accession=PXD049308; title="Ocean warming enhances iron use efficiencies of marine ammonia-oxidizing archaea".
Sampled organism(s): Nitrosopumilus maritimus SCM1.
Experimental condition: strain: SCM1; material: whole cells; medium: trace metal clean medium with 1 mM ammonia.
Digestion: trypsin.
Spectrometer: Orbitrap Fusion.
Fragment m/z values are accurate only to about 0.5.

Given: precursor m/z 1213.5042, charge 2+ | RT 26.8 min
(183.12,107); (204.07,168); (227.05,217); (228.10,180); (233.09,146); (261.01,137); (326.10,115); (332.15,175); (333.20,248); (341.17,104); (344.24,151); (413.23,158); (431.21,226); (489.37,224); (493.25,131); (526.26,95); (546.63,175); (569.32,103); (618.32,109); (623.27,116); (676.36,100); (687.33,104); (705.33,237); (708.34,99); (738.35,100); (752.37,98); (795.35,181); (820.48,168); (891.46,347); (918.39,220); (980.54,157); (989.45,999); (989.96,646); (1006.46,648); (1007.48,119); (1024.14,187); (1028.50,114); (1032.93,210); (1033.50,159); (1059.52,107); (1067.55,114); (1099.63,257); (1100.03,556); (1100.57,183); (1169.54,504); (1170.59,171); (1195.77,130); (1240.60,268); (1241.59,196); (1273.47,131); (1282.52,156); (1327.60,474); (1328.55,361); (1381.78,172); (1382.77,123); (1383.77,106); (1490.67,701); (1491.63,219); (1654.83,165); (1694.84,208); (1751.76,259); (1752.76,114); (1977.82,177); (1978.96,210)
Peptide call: EMTSPEGGFYSAYDADSEGVEGK - near certain
PTMs: none
Molecular formula: C103H148N24O42S
Error: +1.4 ppm
Source protein: Spermatogenesis-associated protein 20-like TRX domain-containing protein (Nmar_1191, A9A5T2)
Position in protein: 304-326
Protein's organism: Nitrosopumilus maritimus
Measured neutral mass: 2424.994 Da
Ion assignments:
* 204.07 = y2
* 333.20 = y3
* 489.37 = y5
* 618.32 = y6
* 705.33 = y7
* 820.48 = y8
* 891.46 = y9
* 1006.46 = y10
* 1169.54 = y11
* 1240.60 = y12
* 1327.60 = y13
* 1490.67 = y14
* 1694.84 = y16
* 1751.76 = y17
* 1977.82 = y19
* 1032.93 = y20^2
* 261.01 = b2
* 1099.63 = b10
* 687.33 = y7-18
* 980.54 = y19-18^2
* 1024.14 = y20-18^2
* 344.24 = b3-18
* 431.21 = b4-18
* 918.39 = b9-18
* 233.09 = a2
* 989.45 = y19^2 or y10-17
* 1007.48 = y10+i
* 1170.59 = y11+i
* 1241.59 = y12+i
* 1328.55 = y13+i
* 1491.63 = y14+i
* 1752.76 = y17+i
* 1978.96 = y19+i